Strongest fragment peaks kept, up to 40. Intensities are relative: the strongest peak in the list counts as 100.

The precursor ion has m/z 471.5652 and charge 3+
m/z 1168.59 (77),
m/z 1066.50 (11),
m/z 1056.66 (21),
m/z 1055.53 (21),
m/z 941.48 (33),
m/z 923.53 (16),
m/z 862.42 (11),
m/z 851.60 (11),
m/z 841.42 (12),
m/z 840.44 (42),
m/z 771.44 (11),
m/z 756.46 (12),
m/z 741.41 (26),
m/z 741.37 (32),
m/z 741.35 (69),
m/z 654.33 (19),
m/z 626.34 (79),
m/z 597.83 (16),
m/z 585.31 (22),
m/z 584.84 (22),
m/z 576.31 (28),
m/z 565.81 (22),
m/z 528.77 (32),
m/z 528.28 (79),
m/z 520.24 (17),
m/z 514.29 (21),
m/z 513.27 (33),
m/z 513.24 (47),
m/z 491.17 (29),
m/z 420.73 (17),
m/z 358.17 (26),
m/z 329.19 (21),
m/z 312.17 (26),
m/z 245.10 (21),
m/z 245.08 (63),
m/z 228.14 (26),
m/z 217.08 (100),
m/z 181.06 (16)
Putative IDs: {"DEINTVDLSHNR": 0.99}
Theoretical neutral mass: 1411.6692 Da
Error: +3.3 ppm
Backbone bonds with an ion: 7 of 11
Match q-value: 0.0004
Order taken from the database: D1-E2, S9-R12
Peak identities:
m/z 1168.59 (77) [?],
m/z 1066.50 (11) [?],
m/z 1056.66 (21) [?],
m/z 1055.53 (21) [y9],
m/z 941.48 (33) [y8],
m/z 923.53 (16) [?],
m/z 862.42 (11) [?],
m/z 851.60 (11) [?],
m/z 841.42 (12) [?],
m/z 840.44 (42) [y7],
m/z 771.44 (11) [?],
m/z 756.46 (12) [?],
m/z 741.41 (26) [?],
m/z 741.37 (32) [y6],
m/z 741.35 (69) [?],
m/z 654.33 (19) [b6-H2O],
m/z 626.34 (79) [y5],
m/z 597.83 (16) [?],
m/z 585.31 (22) [?],
m/z 584.84 (22) [?],
m/z 576.31 (28) [y10-NH3++],
m/z 565.81 (22) [?],
m/z 528.77 (32) [?],
m/z 528.28 (79) [y9++],
m/z 520.24 (17) [?],
m/z 514.29 (21) [?],
m/z 513.27 (33) [y4],
m/z 513.24 (47) [?],
m/z 491.17 (29) [?],
m/z 420.73 (17) [y7++],
m/z 358.17 (26) [b3],
m/z 329.19 (21) [internal INT],
m/z 312.17 (26) [?],
m/z 245.10 (21) [?],
m/z 245.08 (63) [b2],
m/z 228.14 (26) [internal IN],
m/z 217.08 (100) [a2],
m/z 181.06 (16) [?]

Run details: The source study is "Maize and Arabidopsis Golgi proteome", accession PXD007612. Species in the dataset: Arabidopsis thaliana and Zea mays. Proteins were proteolysed with trypsin. Instrument = TripleTOF 5600.